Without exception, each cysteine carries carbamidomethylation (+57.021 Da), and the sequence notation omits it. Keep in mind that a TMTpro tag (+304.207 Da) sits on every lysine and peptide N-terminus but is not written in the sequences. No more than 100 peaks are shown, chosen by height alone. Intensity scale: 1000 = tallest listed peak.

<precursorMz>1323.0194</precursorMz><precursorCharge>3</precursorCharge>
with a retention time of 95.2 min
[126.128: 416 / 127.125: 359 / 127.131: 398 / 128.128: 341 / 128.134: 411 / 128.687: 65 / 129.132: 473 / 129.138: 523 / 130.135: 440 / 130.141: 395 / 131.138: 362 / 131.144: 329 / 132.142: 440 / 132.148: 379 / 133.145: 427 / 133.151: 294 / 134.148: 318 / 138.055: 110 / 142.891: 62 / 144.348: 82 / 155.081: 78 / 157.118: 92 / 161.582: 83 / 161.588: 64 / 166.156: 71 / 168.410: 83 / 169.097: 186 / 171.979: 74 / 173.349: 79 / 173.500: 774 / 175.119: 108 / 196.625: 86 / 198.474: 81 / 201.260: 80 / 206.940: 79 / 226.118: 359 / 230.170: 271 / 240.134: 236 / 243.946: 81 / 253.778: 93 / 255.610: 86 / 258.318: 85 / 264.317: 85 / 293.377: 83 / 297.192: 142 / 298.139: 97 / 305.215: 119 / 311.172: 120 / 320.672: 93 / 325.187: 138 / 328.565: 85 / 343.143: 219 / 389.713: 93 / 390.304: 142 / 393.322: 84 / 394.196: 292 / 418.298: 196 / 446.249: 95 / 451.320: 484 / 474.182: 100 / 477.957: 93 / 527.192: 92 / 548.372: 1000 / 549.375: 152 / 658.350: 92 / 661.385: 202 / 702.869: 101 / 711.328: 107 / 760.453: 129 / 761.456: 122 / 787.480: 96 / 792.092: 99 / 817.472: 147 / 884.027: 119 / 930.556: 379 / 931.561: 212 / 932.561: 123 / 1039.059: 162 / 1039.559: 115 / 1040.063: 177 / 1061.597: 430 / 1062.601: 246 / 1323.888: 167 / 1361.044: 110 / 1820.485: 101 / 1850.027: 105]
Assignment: IQDVGLMPMGGMVPGAVPAAAPAPEAAEEEDLPK
Match confidence: about even
Peak annotations:
ion	m/z
y2	548.372
reporter	129.138
y1	451.320
reporter	129.132
reporter	132.142
reporter	130.135
b7	1061.597
reporter	133.145
reporter	126.128
reporter	128.134
reporter	127.131
reporter	130.141
b6	930.556
reporter	132.148
reporter	131.138
int PGA	226.118
reporter	127.125
reporter	128.128
reporter	131.144
reporter	134.148
reporter	133.151
b7 isotope	1062.601
int PAA	240.134
int PMGG	343.143
b6 isotope	931.561
b3	661.385
b1	418.298
y2 isotope	549.375
b5	817.472
a1	390.304
int VPGA	325.187
b4	760.453
b6 2nd isotope	932.561
b4 isotope	761.456
int PAAA	311.172
tag ion	305.215
int PMGGM	474.182
int APE	298.139

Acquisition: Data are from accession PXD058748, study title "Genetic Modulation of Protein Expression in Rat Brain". The material is from Rattus norvegicus. The sample: material: whole brain. The protease here was trypsin. The instrument in this experiment was Orbitrap Fusion; ions were fragmented by HCD.